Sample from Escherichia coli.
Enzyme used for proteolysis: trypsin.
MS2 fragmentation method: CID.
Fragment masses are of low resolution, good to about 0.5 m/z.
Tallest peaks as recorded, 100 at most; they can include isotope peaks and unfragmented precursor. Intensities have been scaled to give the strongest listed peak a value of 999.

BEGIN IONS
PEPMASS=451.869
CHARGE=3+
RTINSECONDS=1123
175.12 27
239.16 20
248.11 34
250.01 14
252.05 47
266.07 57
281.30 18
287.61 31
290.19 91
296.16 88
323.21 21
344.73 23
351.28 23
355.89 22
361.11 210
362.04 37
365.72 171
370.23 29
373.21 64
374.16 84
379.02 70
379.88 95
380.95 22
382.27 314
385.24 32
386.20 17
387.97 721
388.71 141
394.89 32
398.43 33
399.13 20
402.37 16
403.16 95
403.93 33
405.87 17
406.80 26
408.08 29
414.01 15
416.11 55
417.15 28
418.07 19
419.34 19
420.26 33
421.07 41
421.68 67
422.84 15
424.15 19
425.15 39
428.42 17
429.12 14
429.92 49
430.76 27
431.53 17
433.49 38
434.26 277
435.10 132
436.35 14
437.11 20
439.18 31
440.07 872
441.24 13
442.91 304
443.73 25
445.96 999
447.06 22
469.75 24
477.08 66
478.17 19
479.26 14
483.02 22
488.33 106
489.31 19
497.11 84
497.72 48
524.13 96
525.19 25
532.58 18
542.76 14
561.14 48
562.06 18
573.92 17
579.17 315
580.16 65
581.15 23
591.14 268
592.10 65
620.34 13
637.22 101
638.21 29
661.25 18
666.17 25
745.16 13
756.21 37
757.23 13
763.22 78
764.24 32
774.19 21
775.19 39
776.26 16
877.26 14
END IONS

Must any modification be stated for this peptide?
Yes. To be listed: dioxidation on W8.

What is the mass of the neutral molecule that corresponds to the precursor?
Subtract 1.00728 from the m/z and multiply the result by 3: 1352.585 Da.

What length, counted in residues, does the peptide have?
11 amino acid residues.

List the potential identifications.
HNPQNPSW[Dioxidation]ADR
Est. probability: 0.90
Could also be: -

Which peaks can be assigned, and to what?
361.11 y3+, 579.17 y4+, 666.17 y5+, 763.22 y6+, 382.27 y6++, 439.18 y7++, 252.05 b2+, 477.08 b4+, 591.14 b5+, 296.16 b5++, 775.19 b7+, 387.97 b7++, 497.11 b8++, 561.14 y4-H2O+, 488.33 b8-H2O++, 290.19 y2+ or y4++, 524.13 b9-NH3++ or b9-H2O++, 445.96 precursor-H2O+++, 362.04 y3+ M+1, 478.17 b4+ M+1, 562.06 y4-H2O+ M+1, 580.16 y4+ M+1, 592.10 b5+ M+1, 764.24 y6+ M+1, 776.26 b7+ M+1

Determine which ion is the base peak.
mz=445.96; ion=precursor-H2O+++; description=the whole peptide after loss of water

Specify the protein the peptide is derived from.
Transketolase 1 (tktA, P27302), residues 47 to 57.

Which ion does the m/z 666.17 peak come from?
The identity of the m/z 666.17 peak is y5+: the last 5 residues (SWADR), charge 1+.

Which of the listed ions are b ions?
b2, b4, b5, b7 and b8.